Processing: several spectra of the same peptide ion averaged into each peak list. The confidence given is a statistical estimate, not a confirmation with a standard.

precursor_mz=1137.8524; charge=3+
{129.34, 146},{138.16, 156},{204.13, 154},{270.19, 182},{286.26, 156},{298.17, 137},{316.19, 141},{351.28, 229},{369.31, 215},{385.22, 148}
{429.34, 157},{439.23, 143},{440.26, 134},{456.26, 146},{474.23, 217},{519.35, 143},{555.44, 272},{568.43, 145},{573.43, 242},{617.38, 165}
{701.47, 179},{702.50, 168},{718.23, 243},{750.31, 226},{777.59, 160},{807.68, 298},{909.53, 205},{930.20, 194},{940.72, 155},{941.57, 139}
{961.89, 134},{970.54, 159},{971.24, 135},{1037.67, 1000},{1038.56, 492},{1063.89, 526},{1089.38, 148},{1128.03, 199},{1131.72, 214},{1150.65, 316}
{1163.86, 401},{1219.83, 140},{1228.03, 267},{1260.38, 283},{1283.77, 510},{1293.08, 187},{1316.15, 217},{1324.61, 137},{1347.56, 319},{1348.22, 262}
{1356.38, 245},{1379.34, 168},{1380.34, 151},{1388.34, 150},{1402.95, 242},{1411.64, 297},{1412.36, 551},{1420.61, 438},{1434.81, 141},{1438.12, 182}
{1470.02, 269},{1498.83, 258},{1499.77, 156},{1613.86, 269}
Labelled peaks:
- 617.38: y5
- 777.59: y6 +C[Carbamidomethyl]
- 1037.67: y8 +PY
- 519.35: y8++
- 1150.65: y9 +L
- 1498.83: y12 +SNM[Oxidation]
- 1613.86: y13 +D
- 807.68: y13++
- 970.54: y16++ +QVV
- 1063.89: y18++ +AD
- 1128.03: y19++ +E
- 1163.86: y20++ +A
- 1356.38: y23++ +QQE
- 1420.61: y24++ +Q
- 1470.02: y25++ +V
- 474.23: b5
- 573.43: b6 +V
- 701.47: b7 +Q
- 351.28: b7++
- 1131.72: b21++
- 286.26: y2-NH3
- 270.19: b3-H2O
- 456.26: b5-H2O
- 555.44: b6-H2O
- 1038.56: y8 iso1
- 1499.77: y12 iso1
Likeliest peptide: ASEGEVQQQEAEADQVVDSNM[Oxidation]LPYC[Carbamidomethyl]SINRK
Estimated confidence: confident
PTMs: oxidation on M21 and carbamidomethylation on C25
Molecular formula: C139H223N41O55S2
Calculated monoisotopic mass: 3410.5355 Da
Order taken from the database: A1-E5, Q8-E10, A13-D14, Q15-V17, S19-M21, P23-Y24, S26-K30

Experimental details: Species of origin: Zea mays. The data were collected using HCD fragmentation. Fragments were measured at unit resolution, so match them within 0.5 m/z.